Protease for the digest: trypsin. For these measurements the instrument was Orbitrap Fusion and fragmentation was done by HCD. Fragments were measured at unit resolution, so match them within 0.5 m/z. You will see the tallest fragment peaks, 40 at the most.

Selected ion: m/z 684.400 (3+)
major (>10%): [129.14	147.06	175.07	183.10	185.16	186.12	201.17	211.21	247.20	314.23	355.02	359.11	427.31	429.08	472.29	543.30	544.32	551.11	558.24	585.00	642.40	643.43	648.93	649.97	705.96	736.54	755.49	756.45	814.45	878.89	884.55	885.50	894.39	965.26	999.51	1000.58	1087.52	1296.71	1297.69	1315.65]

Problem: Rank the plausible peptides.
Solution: KGKLPIVNDSDELVAIIAR (confidence 99%)

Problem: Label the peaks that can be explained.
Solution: 175.07 (y1), 186.12 (b2), 314.23 (b3), 359.11 (y3), 427.31 (b4), 472.29 (y4), 543.30 (y5), 544.32 (y5+i), 642.40 (y6), 643.43 (y6+i), 648.93 (b12²⁺), 736.54 (b7), 755.49 (y7), 756.45 (y7+i), 884.55 (y8), 885.50 (y8+i), 999.51 (y9), 1296.71 (b12), 1297.69 (y12-H2O), 1315.65 (y12)

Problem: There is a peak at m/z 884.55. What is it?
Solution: What appears at m/z 884.55 is y8, namely the last 8 residues (ELVAIIAR), charge 1+.